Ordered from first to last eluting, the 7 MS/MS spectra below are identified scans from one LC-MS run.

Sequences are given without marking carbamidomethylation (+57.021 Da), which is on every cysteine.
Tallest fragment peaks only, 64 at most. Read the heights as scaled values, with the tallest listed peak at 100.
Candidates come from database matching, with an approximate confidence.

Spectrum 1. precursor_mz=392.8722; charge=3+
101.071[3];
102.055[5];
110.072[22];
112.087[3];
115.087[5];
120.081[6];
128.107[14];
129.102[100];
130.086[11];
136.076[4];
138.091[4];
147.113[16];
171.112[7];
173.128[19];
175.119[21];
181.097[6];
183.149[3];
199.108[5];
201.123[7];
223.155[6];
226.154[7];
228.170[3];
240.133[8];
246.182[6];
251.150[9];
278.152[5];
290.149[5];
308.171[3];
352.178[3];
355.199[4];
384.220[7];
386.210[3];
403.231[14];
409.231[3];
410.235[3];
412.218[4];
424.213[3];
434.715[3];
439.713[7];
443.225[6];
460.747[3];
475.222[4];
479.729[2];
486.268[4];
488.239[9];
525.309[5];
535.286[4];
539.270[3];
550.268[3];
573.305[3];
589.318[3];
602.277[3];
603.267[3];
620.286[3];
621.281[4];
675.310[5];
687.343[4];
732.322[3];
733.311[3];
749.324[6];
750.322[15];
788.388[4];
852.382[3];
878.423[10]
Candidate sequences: {"VKPTNSM(ox)IDR": 0.90}
PTMs: oxidation on M7
Precursor error: -1.8 ppm
Observed mass: 1175.595 Da
Residues whose order the peaks leave open: T4-S6
Matched peaks:
101.071[3] = ?;
102.055[5] = ?;
110.072[22] = ?;
112.087[3] = immonium R-NH3;
115.087[5] = ?;
120.081[6] = ?;
128.107[14] = ?;
129.102[100] = ?;
130.086[11] = ?;
136.076[4] = ?;
138.091[4] = ?;
147.113[16] = ?;
171.112[7] = ?;
173.128[19] = ?;
175.119[21] = y1+;
181.097[6] = ?;
183.149[3] = ?;
199.108[5] = ?;
201.123[7] = ?;
223.155[6] = ?;
226.154[7] = ?;
228.170[3] = b2+;
240.133[8] = ?;
246.182[6] = ?;
251.150[9] = ?;
278.152[5] = ?;
290.149[5] = y2+;
308.171[3] = ?;
352.178[3] = ?;
355.199[4] = ?;
384.220[7] = ?;
386.210[3] = y3-NH3+;
403.231[14] = y3+;
409.231[3] = ?;
410.235[3] = ?;
412.218[4] = ?;
424.213[3] = ?;
434.715[3] = ?;
439.713[7] = ?;
443.225[6] = y8-CH4SO++;
460.747[3] = ?;
475.222[4] = y8++;
479.729[2] = ?;
486.268[4] = y4-CH4SO+;
488.239[9] = ?;
525.309[5] = ?;
535.286[4] = ?;
539.270[3] = y9++;
550.268[3] = y4+;
573.305[3] = ?;
589.318[3] = ?;
602.277[3] = ?;
603.267[3] = ?;
620.286[3] = ?;
621.281[4] = ?;
675.310[5] = ?;
687.343[4] = y6-CH4SO+;
732.322[3] = ?;
733.311[3] = ?;
749.324[6] = ?;
750.322[15] = ?;
788.388[4] = y7-CH4SO+;
852.382[3] = y7+;
878.423[10] = ?

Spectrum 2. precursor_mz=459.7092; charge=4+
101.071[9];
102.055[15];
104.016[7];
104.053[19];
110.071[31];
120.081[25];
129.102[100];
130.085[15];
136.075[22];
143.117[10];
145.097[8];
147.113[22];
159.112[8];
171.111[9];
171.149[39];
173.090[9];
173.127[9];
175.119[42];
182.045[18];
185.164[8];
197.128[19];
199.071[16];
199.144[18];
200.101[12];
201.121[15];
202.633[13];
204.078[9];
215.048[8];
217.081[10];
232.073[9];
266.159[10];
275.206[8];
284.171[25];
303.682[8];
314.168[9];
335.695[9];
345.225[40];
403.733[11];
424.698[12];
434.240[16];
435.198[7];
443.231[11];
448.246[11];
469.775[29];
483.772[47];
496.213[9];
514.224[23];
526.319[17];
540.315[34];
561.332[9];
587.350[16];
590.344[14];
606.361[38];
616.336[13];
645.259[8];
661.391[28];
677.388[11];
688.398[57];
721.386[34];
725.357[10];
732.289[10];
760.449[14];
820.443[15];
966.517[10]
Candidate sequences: {"DM(ox)DELKKEVSMDDHK": 0.90}
PTMs: oxidation on M2
Precursor error: -0.0 ppm
Protein's organism: Mus musculus
Observed mass: 1834.808 Da
Residues whose order the peaks leave open: D1-V9
Matched peaks:
101.071[9] = ?;
102.055[15] = immonium E;
104.016[7] = ?;
104.053[19] = immonium M;
110.071[31] = immonium H;
120.081[25] = ?;
129.102[100] = y1-H2O+;
130.085[15] = y1-NH3+;
136.075[22] = ?;
143.117[10] = ?;
145.097[8] = ?;
147.113[22] = y1+;
159.112[8] = ?;
171.111[9] = ?;
171.149[39] = ?;
173.090[9] = ?;
173.127[9] = ?;
175.119[42] = ?;
182.045[18] = ?;
185.164[8] = ?;
197.128[19] = ?;
199.071[16] = b2-CH4SO+;
199.144[18] = ?;
200.101[12] = y3++;
201.121[15] = ?;
202.633[13] = ?;
204.078[9] = ?;
215.048[8] = ?;
217.081[10] = ?;
232.073[9] = ?;
266.159[10] = y2-H2O+;
275.206[8] = ?;
284.171[25] = y2+;
303.682[8] = ?;
314.168[9] = ?;
335.695[9] = ?;
345.225[40] = ?;
403.733[11] = ?;
424.698[12] = ?;
434.240[16] = ?;
435.198[7] = ?;
443.231[11] = ?;
448.246[11] = ?;
469.775[29] = ?;
483.772[47] = ?;
496.213[9] = y4-H2O+;
514.224[23] = y4+;
526.319[17] = ?;
540.315[34] = ?;
561.332[9] = ?;
587.350[16] = ?;
590.344[14] = ?;
606.361[38] = ?;
616.336[13] = ?;
645.259[8] = y5+;
661.391[28] = ?;
677.388[11] = ?;
688.398[57] = ?;
721.386[34] = ?;
725.357[10] = ?;
732.289[10] = y6+;
760.449[14] = ?;
820.443[15] = ?;
966.517[10] = ?

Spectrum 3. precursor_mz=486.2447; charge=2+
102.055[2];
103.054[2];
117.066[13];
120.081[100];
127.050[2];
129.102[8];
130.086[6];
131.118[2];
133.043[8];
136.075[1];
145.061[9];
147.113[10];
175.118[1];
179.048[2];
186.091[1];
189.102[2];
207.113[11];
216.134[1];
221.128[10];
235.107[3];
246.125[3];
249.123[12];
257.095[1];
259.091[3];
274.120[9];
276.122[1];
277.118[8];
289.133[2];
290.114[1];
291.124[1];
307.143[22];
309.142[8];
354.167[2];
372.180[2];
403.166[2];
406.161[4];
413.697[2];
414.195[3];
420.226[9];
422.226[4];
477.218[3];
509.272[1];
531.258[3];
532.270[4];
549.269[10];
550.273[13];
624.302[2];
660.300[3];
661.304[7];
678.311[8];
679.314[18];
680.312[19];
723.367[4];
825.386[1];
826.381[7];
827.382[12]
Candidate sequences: {"TFVDYAQK": 0.98}
PTMs: none
Precursor error: -1.2 ppm
Protein's organism: Mus musculus
Observed mass: 970.475 Da
Residues whose order the peaks leave open: T1-F2, Y5-Q7
Matched peaks:
102.055[2] = ?;
103.054[2] = ?;
117.066[13] = ?;
120.081[100] = immonium F;
127.050[2] = ?;
129.102[8] = y1-H2O+;
130.086[6] = y1-NH3+;
131.118[2] = ?;
133.043[8] = ?;
136.075[1] = immonium Y;
145.061[9] = ?;
147.113[10] = y1+;
175.118[1] = ?;
179.048[2] = ?;
186.091[1] = ?;
189.102[2] = ?;
207.113[11] = int. YA-CO;
216.134[1] = ?;
221.128[10] = a2+;
235.107[3] = int. YA;
246.125[3] = ?;
249.123[12] = b2+;
257.095[1] = ?;
259.091[3] = ?;
274.120[9] = ?;
276.122[1] = ?;
277.118[8] = ?;
289.133[2] = ?;
290.114[1] = ?;
291.124[1] = ?;
307.143[22] = ?;
309.142[8] = ?;
354.167[2] = ?;
372.180[2] = ?;
403.166[2] = ?;
406.161[4] = ?;
413.697[2] = ?;
414.195[3] = ?;
420.226[9] = ?;
422.226[4] = ?;
477.218[3] = ?;
509.272[1] = y4+;
531.258[3] = ?;
532.270[4] = ?;
549.269[10] = ?;
550.273[13] = ?;
624.302[2] = y5+;
660.300[3] = ?;
661.304[7] = ?;
678.311[8] = ?;
679.314[18] = b6-H2O+;
680.312[19] = ?;
723.367[4] = y6+;
825.386[1] = b7+;
826.381[7] = ?;
827.382[12] = ?

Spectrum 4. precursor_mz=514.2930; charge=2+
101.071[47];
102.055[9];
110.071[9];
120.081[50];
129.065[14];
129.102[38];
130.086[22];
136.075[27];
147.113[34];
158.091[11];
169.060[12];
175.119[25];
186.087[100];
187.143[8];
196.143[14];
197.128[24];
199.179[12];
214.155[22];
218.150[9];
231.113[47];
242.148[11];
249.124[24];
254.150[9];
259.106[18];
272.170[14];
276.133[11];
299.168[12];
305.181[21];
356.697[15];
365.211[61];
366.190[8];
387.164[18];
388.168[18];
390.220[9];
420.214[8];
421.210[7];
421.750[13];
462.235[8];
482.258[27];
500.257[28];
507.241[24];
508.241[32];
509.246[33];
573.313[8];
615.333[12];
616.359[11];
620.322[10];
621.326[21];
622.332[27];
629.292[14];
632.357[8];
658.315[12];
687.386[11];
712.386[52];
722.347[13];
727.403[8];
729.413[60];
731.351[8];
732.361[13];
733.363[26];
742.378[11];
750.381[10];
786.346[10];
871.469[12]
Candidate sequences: {"ANLPFGRPR": 0.99}
PTMs: none
Precursor error: -0.8 ppm
Protein's organism: Mus musculus
Observed mass: 1026.571 Da
Residues whose order the peaks leave open: A1-N2, F5-R7
Matched peaks:
101.071[47] = ?;
102.055[9] = ?;
110.071[9] = ?;
120.081[50] = immonium F;
129.065[14] = ?;
129.102[38] = ?;
130.086[22] = ?;
136.075[27] = ?;
147.113[34] = ?;
158.091[11] = a2+;
169.060[12] = b2-NH3+;
175.119[25] = y1+;
186.087[100] = b2+;
187.143[8] = ?;
196.143[14] = ?;
197.128[24] = ?;
199.179[12] = ?;
214.155[22] = ?;
218.150[9] = ?;
231.113[47] = ?;
242.148[11] = ?;
249.124[24] = ?;
254.150[9] = ?;
259.106[18] = ?;
272.170[14] = y2+;
276.133[11] = ?;
299.168[12] = b3+;
305.181[21] = ?;
356.697[15] = y6-NH3++;
365.211[61] = y6++;
366.190[8] = ?;
387.164[18] = ?;
388.168[18] = ?;
390.220[9] = ?;
420.214[8] = ?;
421.210[7] = ?;
421.750[13] = y7++;
462.235[8] = ?;
482.258[27] = ?;
500.257[28] = ?;
507.241[24] = ?;
508.241[32] = ?;
509.246[33] = ?;
573.313[8] = ?;
615.333[12] = y5-NH3+;
616.359[11] = ?;
620.322[10] = ?;
621.326[21] = ?;
622.332[27] = ?;
629.292[14] = ?;
632.357[8] = y5+;
658.315[12] = ?;
687.386[11] = ?;
712.386[52] = y6-NH3+;
722.347[13] = ?;
727.403[8] = ?;
729.413[60] = y6+;
731.351[8] = ?;
732.361[13] = ?;
733.363[26] = ?;
742.378[11] = ?;
750.381[10] = ?;
786.346[10] = ?;
871.469[12] = ?

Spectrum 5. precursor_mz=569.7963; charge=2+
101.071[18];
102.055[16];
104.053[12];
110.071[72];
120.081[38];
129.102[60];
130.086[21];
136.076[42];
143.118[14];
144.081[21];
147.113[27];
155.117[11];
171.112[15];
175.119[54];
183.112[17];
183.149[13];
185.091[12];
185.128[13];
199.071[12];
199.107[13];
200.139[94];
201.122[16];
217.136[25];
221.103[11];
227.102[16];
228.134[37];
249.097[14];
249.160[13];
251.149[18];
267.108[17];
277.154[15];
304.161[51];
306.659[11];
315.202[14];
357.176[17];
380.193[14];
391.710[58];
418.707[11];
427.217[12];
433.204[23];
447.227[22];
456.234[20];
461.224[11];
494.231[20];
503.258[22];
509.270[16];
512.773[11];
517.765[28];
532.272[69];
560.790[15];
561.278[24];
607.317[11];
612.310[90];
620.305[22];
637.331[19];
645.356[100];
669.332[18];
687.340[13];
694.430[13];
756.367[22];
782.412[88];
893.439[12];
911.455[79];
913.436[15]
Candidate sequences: {"NLEHLVEER": 0.99}
PTMs: none
Precursor error: +0.2 ppm
Protein's organism: Mus musculus
Observed mass: 1137.578 Da
Residues whose order the peaks leave open: none
Matched peaks:
101.071[18] = ?;
102.055[16] = immonium E;
104.053[12] = ?;
110.071[72] = immonium H;
120.081[38] = ?;
129.102[60] = ?;
130.086[21] = ?;
136.076[42] = ?;
143.118[14] = ?;
144.081[21] = ?;
147.113[27] = ?;
155.117[11] = ?;
171.112[15] = ?;
175.119[54] = y1+;
183.112[17] = ?;
183.149[13] = ?;
185.091[12] = ?;
185.128[13] = ?;
199.071[12] = ?;
199.107[13] = ?;
200.139[94] = a2+;
201.122[16] = ?;
217.136[25] = ?;
221.103[11] = ?;
227.102[16] = ?;
228.134[37] = b2+;
249.097[14] = int. EH-H2O;
249.160[13] = ?;
251.149[18] = int. HL;
267.108[17] = int. EH;
277.154[15] = ?;
304.161[51] = y2+;
306.659[11] = ?;
315.202[14] = ?;
357.176[17] = b3+;
380.193[14] = int. LEH;
391.710[58] = y6++;
418.707[11] = ?;
427.217[12] = ?;
433.204[23] = y3+;
447.227[22] = y7-H2O++;
456.234[20] = y7++;
461.224[11] = ?;
494.231[20] = b4+;
503.258[22] = ?;
509.270[16] = ?;
512.773[11] = y8++;
517.765[28] = ?;
532.272[69] = y4+;
560.790[15] = parent-H2O++;
561.278[24] = parent-NH3++;
607.317[11] = b5+;
612.310[90] = ?;
620.305[22] = ?;
637.331[19] = ?;
645.356[100] = y5+;
669.332[18] = ?;
687.340[13] = ?;
694.430[13] = ?;
756.367[22] = ?;
782.412[88] = y6+;
893.439[12] = y7-H2O+;
911.455[79] = y7+;
913.436[15] = ?

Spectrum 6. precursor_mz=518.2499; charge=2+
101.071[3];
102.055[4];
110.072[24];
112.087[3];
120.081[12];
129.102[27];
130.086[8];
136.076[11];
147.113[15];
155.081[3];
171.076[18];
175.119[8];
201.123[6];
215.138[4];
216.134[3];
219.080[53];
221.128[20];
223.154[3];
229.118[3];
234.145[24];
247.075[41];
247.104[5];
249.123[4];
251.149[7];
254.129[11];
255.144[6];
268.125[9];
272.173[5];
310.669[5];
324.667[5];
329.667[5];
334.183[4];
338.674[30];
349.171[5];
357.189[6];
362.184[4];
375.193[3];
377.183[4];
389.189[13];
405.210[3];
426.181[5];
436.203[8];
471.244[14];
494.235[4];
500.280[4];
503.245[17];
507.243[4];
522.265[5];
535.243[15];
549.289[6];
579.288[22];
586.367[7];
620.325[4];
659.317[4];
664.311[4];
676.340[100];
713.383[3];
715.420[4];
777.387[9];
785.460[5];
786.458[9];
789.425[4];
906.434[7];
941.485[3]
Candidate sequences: {"DMLPGSYPR": 0.99}
PTMs: none
Precursor error: -0.3 ppm
Observed mass: 1034.485 Da
Residues whose order the peaks leave open: D1-M2, S6-Y7
Matched peaks:
101.071[3] = ?;
102.055[4] = ?;
110.072[24] = ?;
112.087[3] = immonium R-NH3;
120.081[12] = ?;
129.102[27] = ?;
130.086[8] = ?;
136.076[11] = immonium Y;
147.113[15] = ?;
155.081[3] = int. PG;
171.076[18] = ?;
175.119[8] = y1+;
201.123[6] = ?;
215.138[4] = ?;
216.134[3] = ?;
219.080[53] = a2+;
221.128[20] = ?;
223.154[3] = ?;
229.118[3] = ?;
234.145[24] = ?;
247.075[41] = b2+;
247.104[5] = ?;
249.123[4] = ?;
251.149[7] = ?;
254.129[11] = ?;
255.144[6] = y2-NH3+;
268.125[9] = ?;
272.173[5] = y2+;
310.669[5] = ?;
324.667[5] = ?;
329.667[5] = y6-H2O++;
334.183[4] = ?;
338.674[30] = y6++;
349.171[5] = ?;
357.189[6] = ?;
362.184[4] = ?;
375.193[3] = ?;
377.183[4] = ?;
389.189[13] = ?;
405.210[3] = ?;
426.181[5] = ?;
436.203[8] = ?;
471.244[14] = ?;
494.235[4] = ?;
500.280[4] = ?;
503.245[17] = ?;
507.243[4] = ?;
522.265[5] = y4+;
535.243[15] = ?;
549.289[6] = ?;
579.288[22] = y5+;
586.367[7] = ?;
620.325[4] = ?;
659.317[4] = y6-NH3+;
664.311[4] = ?;
676.340[100] = y6+;
713.383[3] = ?;
715.420[4] = ?;
777.387[9] = ?;
785.460[5] = ?;
786.458[9] = ?;
789.425[4] = y7+;
906.434[7] = ?;
941.485[3] = ?
Likely interfering peptide: HLM(ox)HLELDISDSK [z=3] - 147.113 [y1+], 234.145 [y2+], 251.149 [b2+], 349.171 [y3+], 436.203 [y4+], 535.243 [b4+], 549.289 [y5+], 664.311 [y6+]

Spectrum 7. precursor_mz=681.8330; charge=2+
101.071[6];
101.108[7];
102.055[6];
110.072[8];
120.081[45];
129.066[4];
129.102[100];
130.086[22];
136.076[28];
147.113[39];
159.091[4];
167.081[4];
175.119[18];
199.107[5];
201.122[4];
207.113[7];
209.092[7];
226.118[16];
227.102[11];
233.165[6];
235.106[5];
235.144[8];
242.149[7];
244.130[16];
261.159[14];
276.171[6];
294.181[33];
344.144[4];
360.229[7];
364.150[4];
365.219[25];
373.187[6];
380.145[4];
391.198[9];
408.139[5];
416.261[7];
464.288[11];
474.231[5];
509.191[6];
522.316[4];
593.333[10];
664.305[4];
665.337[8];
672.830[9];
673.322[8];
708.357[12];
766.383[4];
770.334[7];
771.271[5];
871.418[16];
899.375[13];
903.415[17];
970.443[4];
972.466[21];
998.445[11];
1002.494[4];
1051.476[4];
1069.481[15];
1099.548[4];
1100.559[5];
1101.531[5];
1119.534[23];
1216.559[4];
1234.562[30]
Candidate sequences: {"KDFTYDEVAFK": 0.99}
PTMs: none
Precursor error: +0.8 ppm
Protein's organism: Mus musculus
Observed mass: 1361.651 Da
Residues whose order the peaks leave open: none
Matched peaks:
101.071[6] = ?;
101.108[7] = a1+;
102.055[6] = immonium E;
110.072[8] = ?;
120.081[45] = immonium F;
129.066[4] = ?;
129.102[100] = y1-H2O+;
130.086[22] = y1-NH3+;
136.076[28] = immonium Y;
147.113[39] = y1+;
159.091[4] = ?;
167.081[4] = ?;
175.119[18] = ?;
199.107[5] = ?;
201.122[4] = ?;
207.113[7] = ?;
209.092[7] = ?;
226.118[16] = b2-H2O+;
227.102[11] = b2-NH3+;
233.165[6] = ?;
235.106[5] = ?;
235.144[8] = ?;
242.149[7] = ?;
244.130[16] = b2+;
261.159[14] = ?;
276.171[6] = y2-H2O+;
294.181[33] = y2+;
344.144[4] = int. DEV;
360.229[7] = ?;
364.150[4] = int. DFT;
365.219[25] = y3+;
373.187[6] = b3-H2O+;
380.145[4] = int. TYD;
391.198[9] = b3+;
408.139[5] = int. YDE;
416.261[7] = ?;
464.288[11] = y4+;
474.231[5] = b4-H2O+;
509.191[6] = int. TYDE;
522.316[4] = ?;
593.333[10] = y5+;
664.305[4] = ?;
665.337[8] = ?;
672.830[9] = parent-H2O++;
673.322[8] = parent-NH3++;
708.357[12] = y6+;
766.383[4] = ?;
770.334[7] = b6+;
771.271[5] = ?;
871.418[16] = y7+;
899.375[13] = b7+;
903.415[17] = ?;
970.443[4] = ?;
972.466[21] = y8+;
998.445[11] = b8+;
1002.494[4] = ?;
1051.476[4] = b9-H2O+;
1069.481[15] = b9+;
1099.548[4] = ?;
1100.559[5] = ?;
1101.531[5] = y9-H2O+;
1119.534[23] = y9+;
1216.559[4] = b10+;
1234.562[30] = y10+

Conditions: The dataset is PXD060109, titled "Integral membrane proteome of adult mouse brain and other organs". Sample species: Mus musculus. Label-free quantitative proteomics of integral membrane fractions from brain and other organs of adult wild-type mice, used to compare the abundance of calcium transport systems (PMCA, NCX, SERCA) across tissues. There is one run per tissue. Experimental condition: genotype: wild type; material: intestine; extract: integral membrane fraction (carbonate-extracted); time: adult. The peptides come from proteins digested with trypsin.